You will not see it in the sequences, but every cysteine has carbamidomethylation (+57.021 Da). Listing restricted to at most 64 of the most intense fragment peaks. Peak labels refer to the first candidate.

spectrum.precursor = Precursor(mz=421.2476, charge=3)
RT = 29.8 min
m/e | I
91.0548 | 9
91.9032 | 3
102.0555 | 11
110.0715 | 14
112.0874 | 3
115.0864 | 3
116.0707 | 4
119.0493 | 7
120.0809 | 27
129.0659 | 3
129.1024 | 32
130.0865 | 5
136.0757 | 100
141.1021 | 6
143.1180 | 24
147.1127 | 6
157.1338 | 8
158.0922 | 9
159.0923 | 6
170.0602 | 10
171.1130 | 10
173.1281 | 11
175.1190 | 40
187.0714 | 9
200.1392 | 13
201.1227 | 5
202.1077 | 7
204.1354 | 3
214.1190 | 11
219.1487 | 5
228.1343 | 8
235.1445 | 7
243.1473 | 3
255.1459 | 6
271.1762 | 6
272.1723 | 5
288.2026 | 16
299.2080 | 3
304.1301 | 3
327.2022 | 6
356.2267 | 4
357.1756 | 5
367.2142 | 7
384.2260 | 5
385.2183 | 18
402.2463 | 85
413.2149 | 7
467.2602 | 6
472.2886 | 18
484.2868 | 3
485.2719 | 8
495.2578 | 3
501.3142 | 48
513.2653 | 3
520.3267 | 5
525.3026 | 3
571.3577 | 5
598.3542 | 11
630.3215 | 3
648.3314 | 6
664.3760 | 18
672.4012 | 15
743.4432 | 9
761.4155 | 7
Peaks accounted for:
175.1190 y1
288.2026 y2
402.2463 y3
501.3142 y4
664.3760 y5
299.2080 b3
598.3542 b6
761.4155 b7
158.0922 y1-NH3
271.1762 y2-NH3
385.2183 y3-NH3
484.2868 y4-NH3
141.1021 b3-H2O++
143.1180 int. GI-CO
171.1130 int. GI
187.0714 int. GE
200.1392 int. NI-CO
214.1190 int. VN
228.1343 int. NI
327.2022 int. VNI
356.2267 int. KGIG
357.1756 int. GIGE
102.0555 imm(E)
112.0874 imm(R-NH3)
136.0757 imm(Y)
Candidate: LKGIGEYVNIR - confident, 98%
Modified residues: none | Error: +1.5 ppm | Bond coverage: 6 of 10 | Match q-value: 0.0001 | Source protein: Pre-mRNA-splicing factor ATP-dependent RNA helicase PRP16 (DHX38, Q92620) | Residues: 1084-1094 | Taxon: Homo sapiens

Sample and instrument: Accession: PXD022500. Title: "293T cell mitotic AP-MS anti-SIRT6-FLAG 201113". Sampled organism(s): Homo sapiens. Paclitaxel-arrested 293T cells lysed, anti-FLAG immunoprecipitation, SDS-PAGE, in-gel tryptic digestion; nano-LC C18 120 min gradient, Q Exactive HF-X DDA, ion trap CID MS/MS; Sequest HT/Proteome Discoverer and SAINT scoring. The sample: strain: HEK293T; material: cells; treatment: paclitaxel (mitotic arrest); time: mitosis; medium: DMEM with 10% fetal bovine serum; extract: anti-FLAG immunoprecipitation, in-gel digest. The sample was digested using trypsin. Acquired with HCD fragmentation.